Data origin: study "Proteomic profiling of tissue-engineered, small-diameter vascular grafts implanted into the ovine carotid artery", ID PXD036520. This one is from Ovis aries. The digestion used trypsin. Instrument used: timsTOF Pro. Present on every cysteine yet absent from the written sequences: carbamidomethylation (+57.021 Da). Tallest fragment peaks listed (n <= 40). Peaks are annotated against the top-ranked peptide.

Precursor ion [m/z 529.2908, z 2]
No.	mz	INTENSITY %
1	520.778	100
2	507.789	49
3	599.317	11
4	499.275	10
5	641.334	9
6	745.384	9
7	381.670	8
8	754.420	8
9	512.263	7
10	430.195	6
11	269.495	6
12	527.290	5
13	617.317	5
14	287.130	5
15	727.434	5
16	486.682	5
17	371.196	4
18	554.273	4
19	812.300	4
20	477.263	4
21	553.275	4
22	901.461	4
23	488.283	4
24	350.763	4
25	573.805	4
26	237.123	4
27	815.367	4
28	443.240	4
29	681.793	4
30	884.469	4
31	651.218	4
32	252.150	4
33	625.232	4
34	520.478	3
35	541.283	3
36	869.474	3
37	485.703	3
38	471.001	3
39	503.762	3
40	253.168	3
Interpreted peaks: 488.283 is y4, 745.384 is y6, 641.334 is b5, 754.420 is b6, 599.317 is y5-H2O, 553.275 is b4-NH3, 520.778 is prec-NH3(2+)
Candidates:
#1 (carb)-RLQEALER	about even, 50%
#2 none of these	about even, 50%